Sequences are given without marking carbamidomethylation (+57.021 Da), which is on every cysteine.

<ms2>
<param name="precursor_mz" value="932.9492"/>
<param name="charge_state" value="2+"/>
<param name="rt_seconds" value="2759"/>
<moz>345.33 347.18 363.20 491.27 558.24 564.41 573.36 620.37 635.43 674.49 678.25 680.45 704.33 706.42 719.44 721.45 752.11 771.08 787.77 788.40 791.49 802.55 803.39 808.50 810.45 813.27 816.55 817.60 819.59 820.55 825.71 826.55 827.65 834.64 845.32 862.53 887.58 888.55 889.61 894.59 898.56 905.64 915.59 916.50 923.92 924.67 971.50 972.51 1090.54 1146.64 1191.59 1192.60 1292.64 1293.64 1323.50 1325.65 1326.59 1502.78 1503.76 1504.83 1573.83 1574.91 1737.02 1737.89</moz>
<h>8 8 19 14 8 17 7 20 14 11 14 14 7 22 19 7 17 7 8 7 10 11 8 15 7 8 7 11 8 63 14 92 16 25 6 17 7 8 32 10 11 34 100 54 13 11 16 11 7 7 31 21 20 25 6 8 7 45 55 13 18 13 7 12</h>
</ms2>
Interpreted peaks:
ion	m/z
b3-H2O	345.33
b3	363.20
y4	558.24
b5	573.36
b6	674.49
y5-NH3	704.33
y5	721.45
y12²⁺	752.11
y13²⁺	787.77
y6-NH3	791.49
y6	808.50
b13²⁺	817.60
b8	894.59
p-H2O²⁺	923.92
y7	971.50
y7 M+1	972.51
y9	1191.59
y9 M+1	1192.60
y10	1292.64
y12	1502.78
y13	1573.83
y13 M+1	1574.91
y14	1737.02
Assignment: KYAPITGYYSYYYGR
Est. probability: 99%
Chemical formula: C91H121N19O24 | Theoretical neutral mass: 1863.8832 Da | Precursor mass error: +0.4 ppm | Explained intensity: 28% | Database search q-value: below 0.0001 | From protein: Cell division protein FtsI (H641_03972, U1GG02) | Order taken from the database: P4-I5, G7-Y8, G14-R15

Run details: Species: Cutibacterium granulosum DSM 20700. Digestion enzyme: trypsin. Spectra were acquired by CID fragmentation; the instrument was Orbitrap Fusion Lumos. Fragments were measured at unit resolution, so match them within 0.5 m/z.